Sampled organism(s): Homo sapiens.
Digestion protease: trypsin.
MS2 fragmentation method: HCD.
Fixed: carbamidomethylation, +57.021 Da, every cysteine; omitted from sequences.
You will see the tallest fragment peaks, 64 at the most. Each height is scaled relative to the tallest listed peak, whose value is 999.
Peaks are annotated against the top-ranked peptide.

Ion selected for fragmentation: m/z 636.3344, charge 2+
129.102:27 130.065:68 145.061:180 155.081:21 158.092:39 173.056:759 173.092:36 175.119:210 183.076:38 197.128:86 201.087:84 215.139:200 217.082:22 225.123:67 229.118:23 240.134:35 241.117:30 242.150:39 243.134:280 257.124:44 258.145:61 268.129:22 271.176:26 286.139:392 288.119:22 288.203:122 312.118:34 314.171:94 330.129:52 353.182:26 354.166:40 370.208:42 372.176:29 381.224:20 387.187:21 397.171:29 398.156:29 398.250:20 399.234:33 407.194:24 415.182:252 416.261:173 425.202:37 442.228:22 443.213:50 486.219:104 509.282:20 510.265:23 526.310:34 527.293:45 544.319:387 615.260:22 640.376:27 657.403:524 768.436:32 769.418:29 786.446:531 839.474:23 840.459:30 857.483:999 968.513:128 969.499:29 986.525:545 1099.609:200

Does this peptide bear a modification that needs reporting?
Yes. Modification(s): carbamylation on the N-terminus.

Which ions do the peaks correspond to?
mz,ion
145.061,a1
158.092,y1-NH3
173.056,b1
173.092,EA-CO internal
175.119,y1
183.076,EA-H2O internal
201.087,EA internal
215.139,LE-CO internal
225.123,LE-H2O internal
242.150,IQ internal
243.134,LE internal
257.124,QQ internal
258.145,a2
268.129,b2-H2O
271.176,y2-NH3
286.139,b2
288.203,y2
312.118,EAE-H2O internal
314.171,LEA internal
330.129,EAE internal
370.208,IQQ internal
387.187,a3
397.171,b3-H2O
398.250,y3-H2O
399.234,y3-NH3
415.182,b3
416.261,y3
442.228,AEIQ internal
443.213,LEAE internal
486.219,b4
526.310,y4-H2O
527.293,y4-NH3
544.319,y4
615.260,b5
640.376,y5-NH3
657.403,y5
768.436,y6-H2O
769.418,y6-NH3
786.446,y6
839.474,y7-H2O
840.459,y7-NH3
857.483,y7
968.513,y8-H2O
969.499,y8-NH3
986.525,y8
1099.609,y9

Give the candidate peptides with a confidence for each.
(carb)-ELEAEIQQLR [very strong, 99%]

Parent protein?
Protein diaphanous homolog 2 (DIAPH2, O60879), residues 527 to 536.

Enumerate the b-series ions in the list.
b1, b2, b3, b4 and b5.

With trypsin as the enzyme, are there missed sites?
Missed cleavages: none.